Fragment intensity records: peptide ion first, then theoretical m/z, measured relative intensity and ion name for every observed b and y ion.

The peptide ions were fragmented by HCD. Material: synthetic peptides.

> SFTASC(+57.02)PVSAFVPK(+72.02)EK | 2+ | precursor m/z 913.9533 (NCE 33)
147.113 [34] <y(1)>
235.108 [17] <b(2)>
336.155 [7] <b(3)>
494.225 [7] <b(5)>
573.324 [100] <y(4)>
672.393 [7] <y(5)>
819.461 [7] <y(6)>
977.530 [6] <y(8)>
1173.651 [19] <y(10)>

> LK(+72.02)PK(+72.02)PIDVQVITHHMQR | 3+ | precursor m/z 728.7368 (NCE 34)
175.119 [16] <y(1)>
303.178 [7] <y(2)>
314.207 [48] <b(2)>
354.672 [3] <y(5)++>
411.260 [4] <b(3)>
434.218 [14] <y(3)>
461.737 [3] <y(7)++>
511.272 [3] <y(8)++>
571.277 [28] <y(4)>
575.301 [2] <y(9)++>
611.376 [3] <b(4)>
624.835 [9] <y(10)++>
682.349 [14] <y(11)++>
708.336 [24] <y(5)>
738.891 [5] <y(12)++>
787.417 [100] <y(13)++>
809.384 [49] <y(6)>
887.475 [10] <y(14)++>
922.468 [45] <y(7)>
936.001 [36] <y(15)++>
1021.536 [32] <y(8)>
1149.595 [33] <y(9)>
1163.667 [2] <b(9)>
1248.663 [25] <y(10)>
1363.690 [23] <y(11)>
1476.774 [6] <y(12)>
1573.827 [86] <y(13)>

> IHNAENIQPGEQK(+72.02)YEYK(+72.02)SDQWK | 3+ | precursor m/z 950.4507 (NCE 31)
147.113 [32] <y(1)>
251.150 [42] <b(2)>
283.140 [4] <b(5)++>
333.192 [39] <y(2)>
365.193 [23] <b(3)>
396.704 [8] <b(7)++>
436.230 [19] <b(4)>
461.251 [14] <y(3)>
513.748 [10] <y(7)++>
565.273 [19] <b(5)>
576.278 [24] <y(4)>
602.291 [12] <b(11)++>
659.801 [1] <y(9)++>
663.310 [80] <y(5)>
666.321 [2] <b(12)++>
679.316 [73] <b(6)>
766.379 [9] <b(13)++>
792.400 [73] <b(7)>
823.888 [1] <y(11)++>
863.426 [35] <y(6)>
920.458 [100] <b(8)>
965.447 [37] <y(14)++>
1017.511 [4] <b(9)>
1026.489 [38] <y(7)>
1029.476 [1] <y(15)++>
1074.533 [1] <b(10)>
1086.018 [4] <y(16)++>
1137.537 [10] <b(18)++>
1155.532 [40] <y(8)>
1203.575 [6] <b(11)>
1207.561 [2] <y(18)++>
1318.595 [31] <y(9)>
1331.634 [4] <b(12)>
1518.711 [16] <y(10)>
1646.770 [1] <y(11)>
1823.856 [1] <b(15)>
1832.834 [4] <y(13)>
1929.886 [4] <y(14)>

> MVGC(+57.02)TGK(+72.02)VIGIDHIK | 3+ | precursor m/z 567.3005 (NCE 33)
147.113 [17] <y(1)>
231.116 [18] <b(2)>
260.197 [10] <y(2)>
288.138 [8] <b(3)>
397.256 [19] <y(3)>
398.240 [6] <y(7)++>
512.283 [18] <y(4)>
576.343 [3] <y(10)++>
594.809 [3] <b(11)++>
606.237 [5] <b(6)>
625.367 [8] <y(5)>
626.867 [3] <y(11)++>
682.388 [100] <y(6)>
735.393 [4] <y(13)++>
795.472 [66] <y(7)>
894.541 [43] <y(8)>
1094.657 [7] <y(9)>
1151.678 [20] <y(10)>
1252.726 [8] <y(11)>

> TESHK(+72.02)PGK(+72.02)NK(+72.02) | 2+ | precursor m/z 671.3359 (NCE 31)
110.071 [6] <H immonium>
219.134 [45] <y(1)>
231.098 [14] <b(2)>
318.130 [1] <b(3)>
333.177 [51] <y(2)>
405.193 [2] <b(7)++>
455.188 [13] <b(4)>
505.251 [5] <b(8)++>
533.293 [3] <y(3)>
562.273 [1] <b(9)++>
590.314 [3] <y(4)>
655.305 [100] <b(5)>
687.367 [27] <y(5)>
752.357 [4] <b(6)>
809.379 [11] <b(7)>
887.483 [3] <y(6)>
1009.495 [19] <b(8)>
1111.574 [8] <y(8)>
1123.538 [15] <b(9)>

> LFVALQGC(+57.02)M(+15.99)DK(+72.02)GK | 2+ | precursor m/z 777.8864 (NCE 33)
147.113 [7] <y(1)>
204.134 [10] <y(2)>
261.160 [100] <b(2)>
360.228 [42] <b(3)>
404.250 [20] <y(3)>
431.265 [23] <b(4)>
519.277 [9] <y(4)>
544.349 [6] <b(5)>
666.313 [7] <y(5)>
883.365 [6] <y(7)>
1351.638 [13] <b(11)>

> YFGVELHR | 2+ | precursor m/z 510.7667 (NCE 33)
175.119 [47] <y(1)>
311.139 [11] <b(2)>
312.178 [6] <y(2)>
355.701 [8] <y(6)++>
368.160 [10] <b(3)>
425.262 [11] <y(3)>
554.305 [24] <y(4)>
653.373 [12] <y(5)>
710.394 [100] <y(6)>
857.463 [24] <y(7)>

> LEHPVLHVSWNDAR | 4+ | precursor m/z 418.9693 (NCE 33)
175.119 [54] <y(1)>
243.134 [4] <b(2)>
246.156 [100] <y(2)>
338.191 [2] <b(9)+++>
361.183 [32] <y(3)>
380.193 [25] <b(3)>
413.732 [17] <b(7)++>
475.226 [14] <y(4)>
492.736 [2] <y(8)++>
506.782 [2] <b(9)++>
576.314 [10] <b(5)>
647.339 [3] <y(11)++>
661.305 [4] <y(5)>
689.398 [17] <b(6)>
748.337 [13] <y(6)>
826.457 [8] <b(7)>
847.406 [5] <y(7)>
984.465 [4] <y(8)>

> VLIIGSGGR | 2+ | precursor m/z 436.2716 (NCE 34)
175.119 [43] <y(1)>
213.160 [71] <b(2)>
232.140 [1] <y(2)>
273.653 [1] <y(6)++>
289.162 [3] <y(3)>
326.244 [8] <b(3)>
376.194 [8] <y(4)>
433.215 [92] <y(5)>
546.299 [100] <y(6)>
659.383 [81] <y(7)>
772.468 [11] <y(8)>

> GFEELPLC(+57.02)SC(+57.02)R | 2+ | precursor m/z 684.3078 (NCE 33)
175.119 [5] <y(1)>
205.097 [17] <b(2)>
334.140 [9] <b(3)>
335.150 [2] <y(2)>
348.152 [1] <y(5)++>
396.678 [7] <y(6)++>
422.182 [4] <y(3)>
453.220 [1] <y(7)++>
463.182 [7] <b(4)>
576.266 [1] <b(5)>
582.212 [8] <y(4)>
673.319 [1] <b(6)>
695.296 [4] <y(5)>
792.349 [100] <y(6)>
905.433 [15] <y(7)>
1034.476 [10] <y(8)>
1163.518 [6] <y(9)>

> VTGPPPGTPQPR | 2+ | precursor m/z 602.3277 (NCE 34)
175.119 [8] <y(1)>
201.123 [5] <b(2)>
258.145 [3] <b(3)>
272.172 [3] <y(2)>
355.198 [3] <b(4)>
376.706 [10] <y(7)++>
425.233 [47] <y(8)++>
452.250 [2] <b(5)>
473.759 [41] <y(9)++>
497.283 [11] <y(4)>
502.270 [3] <y(10)++>
552.793 [1] <y(11)++>
598.331 [2] <y(5)>
655.352 [7] <y(6)>
752.405 [67] <y(7)>
849.458 [100] <y(8)>
946.510 [8] <y(9)>
1003.532 [22] <y(10)>
1104.580 [3] <y(11)>

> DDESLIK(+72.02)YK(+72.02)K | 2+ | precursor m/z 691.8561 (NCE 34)
147.113 [19] <y(1)>
231.061 [67] <b(2)>
347.229 [63] <y(2)>
360.104 [29] <b(3)>
412.250 [4] <y(5)++>
447.136 [20] <b(4)>
510.292 [69] <y(3)>
560.220 [10] <b(5)>
673.304 [2] <b(6)>
710.408 [100] <y(4)>
823.492 [79] <y(5)>
936.576 [29] <y(6)>
1023.608 [41] <y(7)>
1152.651 [7] <y(8)>